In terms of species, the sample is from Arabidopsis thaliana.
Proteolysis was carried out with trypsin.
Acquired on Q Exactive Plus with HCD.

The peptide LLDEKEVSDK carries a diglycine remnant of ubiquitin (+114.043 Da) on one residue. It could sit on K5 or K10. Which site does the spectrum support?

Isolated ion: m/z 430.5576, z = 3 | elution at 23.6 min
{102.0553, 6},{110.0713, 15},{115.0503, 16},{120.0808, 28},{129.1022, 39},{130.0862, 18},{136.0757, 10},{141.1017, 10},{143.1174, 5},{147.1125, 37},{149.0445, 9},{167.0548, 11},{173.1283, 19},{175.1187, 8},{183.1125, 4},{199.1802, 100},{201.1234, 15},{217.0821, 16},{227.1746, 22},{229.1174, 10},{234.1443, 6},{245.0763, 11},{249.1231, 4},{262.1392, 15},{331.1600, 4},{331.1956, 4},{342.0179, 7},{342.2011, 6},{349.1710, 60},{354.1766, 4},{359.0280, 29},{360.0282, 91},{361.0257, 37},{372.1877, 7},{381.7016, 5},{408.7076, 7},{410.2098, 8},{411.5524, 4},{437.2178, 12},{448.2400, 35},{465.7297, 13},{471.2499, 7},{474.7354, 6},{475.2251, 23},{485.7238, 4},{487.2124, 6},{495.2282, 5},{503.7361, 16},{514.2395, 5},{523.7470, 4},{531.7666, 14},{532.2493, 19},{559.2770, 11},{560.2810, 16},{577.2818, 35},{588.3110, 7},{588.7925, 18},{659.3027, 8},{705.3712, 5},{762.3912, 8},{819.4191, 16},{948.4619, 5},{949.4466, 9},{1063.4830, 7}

y1 at 147.1125, y3 at 349.1710 and y5 at 577.2818 can be explained by K5 but not by K10. LLDEK(gg)EVSDK, with K5 as the site.

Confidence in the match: high, 99%
Fragment assignments:
m/z 199.1802: a2
m/z 349.1710: y3
m/z 129.1022: y1-H2O
m/z 147.1125: y1
m/z 577.2818: y5
m/z 448.2400: y4
m/z 227.1746: b2
m/z 532.2493: y8²⁺
m/z 130.0862: y1-NH3
m/z 588.7925: y9²⁺
m/z 819.4191: y6
m/z 217.0821: internal-DE-CO
m/z 262.1392: y2
m/z 201.1234: internal-LD-CO
m/z 465.7297: y7-H2O²⁺
m/z 245.0763: internal-DE
m/z 559.2770: y5-H2O
m/z 229.1174: internal-LD
m/z 410.2098: y6²⁺
m/z 372.1877: internal-EK(gg)
m/z 471.2499: b4
m/z 1063.4830: y8
m/z 102.0553: imm(E)
m/z 342.2011: b3
m/z 487.2124: internal-DEK(gg)
m/z 474.7354: y7²⁺
m/z 948.4619: y7
m/z 331.1600: y3-H2O
m/z 354.1766: internal-EK(gg)-H2O